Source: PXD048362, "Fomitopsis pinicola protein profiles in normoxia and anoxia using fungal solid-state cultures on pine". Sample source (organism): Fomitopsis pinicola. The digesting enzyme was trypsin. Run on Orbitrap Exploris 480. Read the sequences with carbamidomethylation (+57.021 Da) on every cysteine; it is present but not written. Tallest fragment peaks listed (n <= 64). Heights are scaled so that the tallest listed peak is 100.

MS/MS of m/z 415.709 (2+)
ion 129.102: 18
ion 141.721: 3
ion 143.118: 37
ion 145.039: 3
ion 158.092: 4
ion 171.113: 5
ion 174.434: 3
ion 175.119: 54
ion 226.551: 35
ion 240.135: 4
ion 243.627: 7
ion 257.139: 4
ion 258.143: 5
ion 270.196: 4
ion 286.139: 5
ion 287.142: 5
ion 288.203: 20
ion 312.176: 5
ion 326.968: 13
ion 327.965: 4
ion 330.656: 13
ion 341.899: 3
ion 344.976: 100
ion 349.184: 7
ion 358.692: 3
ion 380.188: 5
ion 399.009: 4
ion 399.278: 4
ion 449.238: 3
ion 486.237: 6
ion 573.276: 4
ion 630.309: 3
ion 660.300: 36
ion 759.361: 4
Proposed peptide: AVSSHSSR (99%)
PTMs: none
Molecular formula: C32H55N13O13
Explained intensity: 45%
Bonds covered: 6 of 7
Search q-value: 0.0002
Source protein: Ferredoxin reductase-like C-terminal NADP-linked domain-containing protein (FOMPIDRAFT_98422, S8EHN2)
Neutral mass: 829.403 Da
Residues the ladder does not order: none
Peak identities:
m/z 175.119: y1
m/z 349.184: y3
m/z 486.237: y4
m/z 243.627: y4++
m/z 573.276: y5
m/z 287.142: y5++
m/z 660.300: y6
m/z 330.656: y6++
m/z 759.361: y7
m/z 380.188: y7++
m/z 171.113: b2
m/z 258.143: b3
m/z 158.092: y1-NH3
m/z 240.135: b3-H2O
m/z 143.118: a2